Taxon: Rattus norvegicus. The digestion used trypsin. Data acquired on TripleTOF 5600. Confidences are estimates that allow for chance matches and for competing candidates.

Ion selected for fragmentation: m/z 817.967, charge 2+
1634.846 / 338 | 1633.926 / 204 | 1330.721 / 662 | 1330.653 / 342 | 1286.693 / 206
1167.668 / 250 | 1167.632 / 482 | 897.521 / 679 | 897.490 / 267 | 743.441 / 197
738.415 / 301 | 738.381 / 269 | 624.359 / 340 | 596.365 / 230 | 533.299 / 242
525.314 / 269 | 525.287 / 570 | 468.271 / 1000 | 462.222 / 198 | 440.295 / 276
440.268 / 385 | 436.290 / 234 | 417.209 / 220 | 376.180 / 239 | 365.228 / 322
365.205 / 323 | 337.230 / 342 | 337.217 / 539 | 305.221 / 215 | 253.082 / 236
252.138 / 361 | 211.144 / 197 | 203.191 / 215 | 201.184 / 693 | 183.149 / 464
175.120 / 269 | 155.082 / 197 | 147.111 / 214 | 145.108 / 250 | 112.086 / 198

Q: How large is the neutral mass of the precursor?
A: The neutral mass is 1633.919 Da, from (m/z − 1.00728) × 2.

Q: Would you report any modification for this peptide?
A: Yes. On the peptide: an iTRAQ 8-plex tag on the N-terminus.

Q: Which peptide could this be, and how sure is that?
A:
#1 [iTRAQ8plex]-YGVNPGPIVGTTR | 99%

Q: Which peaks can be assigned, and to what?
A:
* 175.120 = y1
* 533.299 = y5
* 743.441 = y7
* 897.521 = y9
* 1167.632 = y12
* 468.271 = b1
* 525.287 = b2
* 624.359 = b3
* 738.415 = b4
* 417.209 = y4-NH3
* 440.268 = a1
* 596.365 = a3
* 112.086 = Imm-R-NH3